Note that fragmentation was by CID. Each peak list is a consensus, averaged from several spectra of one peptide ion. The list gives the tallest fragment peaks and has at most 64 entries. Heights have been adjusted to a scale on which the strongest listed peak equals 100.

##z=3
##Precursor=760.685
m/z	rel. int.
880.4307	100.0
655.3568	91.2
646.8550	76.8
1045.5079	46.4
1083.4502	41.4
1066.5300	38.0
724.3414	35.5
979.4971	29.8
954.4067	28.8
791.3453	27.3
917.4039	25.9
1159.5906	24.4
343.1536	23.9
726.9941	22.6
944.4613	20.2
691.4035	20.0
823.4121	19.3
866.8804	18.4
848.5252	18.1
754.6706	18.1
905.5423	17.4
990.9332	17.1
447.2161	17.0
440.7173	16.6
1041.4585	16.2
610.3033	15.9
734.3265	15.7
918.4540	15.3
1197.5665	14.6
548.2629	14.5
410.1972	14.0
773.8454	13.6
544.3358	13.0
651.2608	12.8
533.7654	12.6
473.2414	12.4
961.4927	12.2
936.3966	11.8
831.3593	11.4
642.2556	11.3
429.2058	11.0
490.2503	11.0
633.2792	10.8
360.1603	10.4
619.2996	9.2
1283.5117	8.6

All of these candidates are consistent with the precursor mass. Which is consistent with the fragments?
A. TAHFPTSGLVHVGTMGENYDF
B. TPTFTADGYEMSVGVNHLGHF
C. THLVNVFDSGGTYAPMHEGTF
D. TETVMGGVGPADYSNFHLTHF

B, peptide TPTFTADGYEMSVGVNHLGHF.

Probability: 98%
Explained peaks: {"y3": 360.1603, "b4-H2O": 429.2058, "y8++": 440.7173, "b4": 447.2161, "y4": 473.2414, "y9++": 490.2503, "y10++": 533.7654, "b5": 548.2629, "y5": 610.3033, "b6": 619.2996, "int PTFTAD": 633.2792, "y6": 724.3414, "y20+++": 726.9941, "b7": 734.3265, "precursor-H2O+++": 754.6706, "y14++": 773.8454, "b8": 791.3453, "y7": 823.4121, "y15++": 831.3593, "y16++": 866.8804, "y8": 880.4307, "y17++": 917.4039, "b9-H2O": 936.3966, "b9": 954.4067, "y9": 979.4971, "y18++": 990.9332, "y19++": 1041.4585, "y10": 1066.5300, "b10": 1083.4502, "y11": 1197.5665, "b12-H2O": 1283.5117}